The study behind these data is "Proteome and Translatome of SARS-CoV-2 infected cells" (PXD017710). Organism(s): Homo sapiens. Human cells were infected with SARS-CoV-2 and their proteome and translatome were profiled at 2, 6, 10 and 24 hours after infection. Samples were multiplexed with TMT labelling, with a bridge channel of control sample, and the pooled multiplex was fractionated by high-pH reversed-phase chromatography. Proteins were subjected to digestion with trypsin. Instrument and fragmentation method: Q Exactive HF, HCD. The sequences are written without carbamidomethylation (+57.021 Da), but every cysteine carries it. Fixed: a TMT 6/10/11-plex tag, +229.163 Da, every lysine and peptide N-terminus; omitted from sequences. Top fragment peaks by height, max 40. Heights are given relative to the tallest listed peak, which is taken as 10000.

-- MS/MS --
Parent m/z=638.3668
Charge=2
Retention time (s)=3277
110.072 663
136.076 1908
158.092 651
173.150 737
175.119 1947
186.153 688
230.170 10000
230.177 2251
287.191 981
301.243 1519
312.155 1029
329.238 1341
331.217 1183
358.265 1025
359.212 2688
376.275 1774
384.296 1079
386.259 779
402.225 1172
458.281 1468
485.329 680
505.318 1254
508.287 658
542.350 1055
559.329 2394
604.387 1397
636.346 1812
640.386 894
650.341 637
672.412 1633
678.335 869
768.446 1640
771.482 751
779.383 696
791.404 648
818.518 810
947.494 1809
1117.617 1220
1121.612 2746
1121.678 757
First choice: GVVGPELYGR - high
Modifications: only the fixed ones; Molecular formula: C55[13C]4H95N14[15N]O16; Matched intensity: 37%; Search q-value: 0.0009; Residues whose order the peaks leave open: P5-E6, L7-G9
Explained peaks: 136.076 (immonium Y), 158.092 (y1-NH3), 175.119 (y1), 230.170 (cleaved tag), 287.191 (b1), 358.265 (a2), 386.259 (b2), 485.329 (b3), 508.287 (y4), 542.350 (b4), 768.446 (b6), 791.404 (y7)